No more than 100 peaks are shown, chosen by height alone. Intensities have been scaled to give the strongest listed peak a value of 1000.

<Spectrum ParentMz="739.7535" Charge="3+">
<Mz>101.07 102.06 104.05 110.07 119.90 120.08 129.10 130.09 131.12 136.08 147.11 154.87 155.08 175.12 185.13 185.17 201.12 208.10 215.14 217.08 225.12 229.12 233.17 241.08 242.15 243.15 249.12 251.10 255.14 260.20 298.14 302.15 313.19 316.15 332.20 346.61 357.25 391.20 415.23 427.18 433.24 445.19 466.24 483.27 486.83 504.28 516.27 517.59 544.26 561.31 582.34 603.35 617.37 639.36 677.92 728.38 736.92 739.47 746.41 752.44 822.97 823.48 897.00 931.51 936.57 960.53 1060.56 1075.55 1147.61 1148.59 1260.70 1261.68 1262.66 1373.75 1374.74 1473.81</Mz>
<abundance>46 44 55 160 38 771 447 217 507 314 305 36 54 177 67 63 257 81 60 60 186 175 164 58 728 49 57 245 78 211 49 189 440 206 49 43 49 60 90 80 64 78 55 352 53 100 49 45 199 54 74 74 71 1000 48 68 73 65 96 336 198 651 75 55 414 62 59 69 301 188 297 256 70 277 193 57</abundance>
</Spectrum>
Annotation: 147.11 y1, 260.20 y2, 931.51 y8, 1060.56 y9, 1147.61 y10, 1260.70 y11, 1373.75 y12, 736.92 y13++, 822.97 y15++, 242.15 b2, 313.19 b3, 129.10 y1-H2O, 130.09 y1-NH3, 225.12 b2-NH3, 332.20 int ALF, 433.24 int ALFT, 101.07 immonium Q, 102.06 immonium E, 120.08 immonium F, 243.15 b2 isotope
Interpretation: LQALFTAVLLSEEDRATVLK
Probability: 0.99
Precursor mass error: -1.3 ppm
Share of listed intensity explained: 37%
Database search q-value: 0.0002

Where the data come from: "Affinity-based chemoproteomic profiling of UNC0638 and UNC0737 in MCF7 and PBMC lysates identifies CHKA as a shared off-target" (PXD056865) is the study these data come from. Origin (species): Homo sapiens. Experimental condition: strain: MCF7; material: whole cell lysate; extract: affinity pull-down on immobilised UNC0965 (biotinylated UNC0638). Digest: trypsin. The instrument used was Q Exactive. The peak lists were processed by MaxQuant, which moves fragments of known charge to their 1+ m/z.